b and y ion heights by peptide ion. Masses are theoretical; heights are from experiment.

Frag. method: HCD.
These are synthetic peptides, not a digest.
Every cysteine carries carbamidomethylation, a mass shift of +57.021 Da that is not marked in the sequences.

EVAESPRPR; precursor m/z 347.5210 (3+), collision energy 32
{175.119, 148} (y1)
{263.166, 115} (y4^2+)
{272.172, 143} (y2)
{306.682, 548} (y5^2+)
{371.204, 267} (y6^2+)
{406.722, 999} (y7^2+)
{456.257, 95} (y8^2+)
{525.326, 45} (y4)
{612.358, 52} (y5)

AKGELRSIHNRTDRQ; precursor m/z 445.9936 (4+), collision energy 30
{147.076, 4} (y1)
{200.139, 20} (b2)
{303.178, 21} (y2)
{338.180, 2} (y5^2+)
{386.203, 5} (b4)
{395.202, 3} (y6^2+)
{428.229, 57} (y10^3+)
{463.731, 7} (y7^2+)
{465.924, 147} (y11^3+)
{493.599, 2} (b13^3+)
{508.938, 17} (y12^3+)
{519.252, 9} (y4)
{520.273, 7} (y8^2+)
{527.945, 999} (y13^3+)
{545.633, 3} (b14^3+)
{563.789, 21} (y9^2+)
{570.643, 216} (y14^3+)

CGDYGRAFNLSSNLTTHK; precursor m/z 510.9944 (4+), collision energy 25
{147.113, 80} (y1)
{218.059, 66} (b2)
{243.637, 37} (y4^2+)
{284.172, 101} (y2)
{300.179, 111} (y5^2+)
{333.086, 134} (b3)
{357.201, 108} (y6^2+)
{385.219, 150} (y3)
{390.658, 26} (b7^2+)
{400.717, 154} (y7^2+)
{444.233, 104} (y8^2+)
{464.193, 105} (b8^2+)
{486.267, 755} (y4)
{500.775, 33} (y9^2+)
{515.943, 176} (y14^3+)
{521.214, 999} (b9^2+)
{557.796, 28} (y10^2+)
{570.297, 112} (y15^3+)
{577.756, 376} (b10^2+)
{599.351, 246} (y5)
{608.639, 221} (y16^3+)
{621.272, 210} (b11^2+)
{627.646, 203} (y17^3+)
{631.330, 30} (y11^2+)
{664.788, 27} (b12^2+)
{713.394, 171} (y6)
{721.810, 91} (b13^2+)
{778.352, 30} (b14^2+)
{800.426, 412} (y7)
{887.458, 145} (y8)
{927.378, 37} (b8)
{1041.421, 61} (b9)
{1154.505, 22} (b10)

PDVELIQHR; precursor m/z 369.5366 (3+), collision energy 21
{156.593, 37} (y2^2+)
{175.119, 104} (y1)
{213.087, 141} (b2)
{220.622, 50} (y3^2+)
{277.164, 80} (y4^2+)
{312.178, 274} (y2)
{333.706, 79} (y5^2+)
{398.227, 126} (y6^2+)
{440.236, 999} (y3)
{447.761, 250} (y7^2+)
{466.745, 7} (b8^2+)
{505.275, 545} (y8^2+)
{553.320, 210} (y4)
{554.282, 600} (b5)
{666.405, 122} (y5)
{667.366, 67} (b6)
{795.447, 107} (y6)

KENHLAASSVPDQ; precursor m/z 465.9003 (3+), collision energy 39
{147.076, 999} (y1)
{255.127, 29} (b4^2+)
{262.103, 366} (y2)
{311.669, 122} (b5^2+)
{347.188, 248} (b6^2+)
{359.156, 345} (y3)
{372.188, 22} (b3)
{382.706, 205} (b7^2+)
{426.222, 71} (b8^2+)
{469.738, 53} (b9^2+)
{509.247, 205} (b4)
{519.272, 15} (b10^2+)
{622.331, 104} (b5)
{634.299, 14} (y12^2+)
{693.368, 102} (b6)
{764.405, 69} (b7)
{851.437, 33} (b8)
{938.469, 63} (b9)